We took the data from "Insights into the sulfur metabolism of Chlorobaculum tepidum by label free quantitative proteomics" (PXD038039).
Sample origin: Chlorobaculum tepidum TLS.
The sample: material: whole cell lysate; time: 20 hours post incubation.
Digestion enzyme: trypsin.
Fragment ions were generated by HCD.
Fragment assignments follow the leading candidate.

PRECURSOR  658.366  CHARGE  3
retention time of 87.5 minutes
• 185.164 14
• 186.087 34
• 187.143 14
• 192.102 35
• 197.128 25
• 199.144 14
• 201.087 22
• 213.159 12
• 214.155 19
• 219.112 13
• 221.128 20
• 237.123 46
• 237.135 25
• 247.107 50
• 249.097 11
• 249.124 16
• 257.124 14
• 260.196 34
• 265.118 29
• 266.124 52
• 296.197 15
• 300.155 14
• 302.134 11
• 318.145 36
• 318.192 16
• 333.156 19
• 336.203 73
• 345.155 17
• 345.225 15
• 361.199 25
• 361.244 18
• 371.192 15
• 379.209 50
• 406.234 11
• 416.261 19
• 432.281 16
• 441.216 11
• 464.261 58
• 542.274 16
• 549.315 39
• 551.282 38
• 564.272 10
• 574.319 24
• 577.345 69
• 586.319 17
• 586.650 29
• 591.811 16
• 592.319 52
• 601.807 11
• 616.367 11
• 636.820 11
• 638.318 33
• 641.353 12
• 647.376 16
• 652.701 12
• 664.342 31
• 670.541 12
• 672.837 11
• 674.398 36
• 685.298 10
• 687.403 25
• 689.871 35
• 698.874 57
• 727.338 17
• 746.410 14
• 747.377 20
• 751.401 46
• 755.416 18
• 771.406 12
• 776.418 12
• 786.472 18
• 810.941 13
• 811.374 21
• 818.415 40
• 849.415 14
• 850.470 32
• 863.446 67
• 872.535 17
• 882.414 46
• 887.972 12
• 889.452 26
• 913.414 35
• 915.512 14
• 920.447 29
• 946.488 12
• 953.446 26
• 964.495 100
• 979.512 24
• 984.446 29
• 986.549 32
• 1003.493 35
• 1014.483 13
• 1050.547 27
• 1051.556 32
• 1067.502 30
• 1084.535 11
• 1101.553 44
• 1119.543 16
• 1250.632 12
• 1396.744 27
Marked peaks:
260.196 → y2+
361.244 → y3+
432.281 → y4+
647.376 → y7+
776.418 → y8+
863.446 → y9+
964.495 → y10+
1101.553 → y11+
551.282 → y11++
1396.744 → y14+
698.874 → y14++
755.416 → y15++
887.972 → y17++
592.319 → y17+++
199.144 → b2+
336.203 → b3+
464.261 → b4+
577.345 → b5+
674.398 → b6+
872.535 → b8+
771.406 → b15++
946.488 → y10-H2O+
1084.535 → y11-NH3+
542.274 → y11-H2O++
591.811 → y12-H2O++
689.871 → y14-H2O++
746.410 → y15-H2O++
318.192 → b3-H2O+
296.197 → internal PVV
379.209 → internal HQI
Ranking:
1. VVHQIPVVHTSESGAATLK, 99%
Molecular formula: C87H145N25O27
Theoretical neutral mass: 1972.0742 Da
Share of listed intensity explained: 38%
Bonds covered: 13 of 18
From protein: Chlorosome envelope protein H (csmH, H2VFJ1)
Position in protein: 168-186
Neutral mass: 1972.076 Da
Likely co-fragmented peptide: FTNAAM(+15.99)DGFAVR/2 at m/z 658.31, with b2+ 249.124, y3+ 345.225, y5+ 549.315, y6+ 664.342, y7+ 811.374, y8+ 882.414, y9+ 953.446